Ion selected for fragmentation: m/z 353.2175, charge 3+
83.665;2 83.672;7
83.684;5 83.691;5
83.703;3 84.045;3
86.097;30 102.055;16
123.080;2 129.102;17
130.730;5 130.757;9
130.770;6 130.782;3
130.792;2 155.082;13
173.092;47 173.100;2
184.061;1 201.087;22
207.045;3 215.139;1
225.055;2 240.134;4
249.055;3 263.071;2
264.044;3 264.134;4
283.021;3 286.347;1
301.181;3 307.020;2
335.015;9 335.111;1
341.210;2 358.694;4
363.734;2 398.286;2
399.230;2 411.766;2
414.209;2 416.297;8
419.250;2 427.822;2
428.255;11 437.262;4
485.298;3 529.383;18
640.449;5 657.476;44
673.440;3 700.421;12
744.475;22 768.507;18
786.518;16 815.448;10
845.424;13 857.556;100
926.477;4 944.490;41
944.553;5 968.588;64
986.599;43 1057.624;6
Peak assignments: 416.297 is y3 +RKI; 529.383 is y4 +I; 657.476 is y5 +K; 786.518 is y6 +E; 857.556 is y7 +A; 986.599 is y8 +E; 201.087 is b2 +AE; 398.286 is y3-H2O; 640.449 is y5-NH3; 768.507 is y6-H2O; 968.588 is y8-H2O; 173.092 is a2; 84.045 is immonium E-H2O; 86.097 is immonium L/I; 102.055 is immonium E
Candidate: AEAEKIRKI (prob. 0.99)
PTMs: none
Error: +1.4 ppm
Share of listed intensity explained: 62%
Bond coverage: 6 of 8
Protein: Flotillin-2 (FLOT2, Q14254)
Residues: 314-322
Observed mass: 1056.631 Da

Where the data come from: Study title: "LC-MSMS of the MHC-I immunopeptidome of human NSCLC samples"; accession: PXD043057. The sample was sourced from Homo sapiens. Recorded for this sample: material: lung tumor tissue; clinical group: non-small cell lung carcinoma; extract: MHC class I immunoprecipitation (W6/32), eluted peptides. Protease digestion: not performed. Recorded on orbitrap.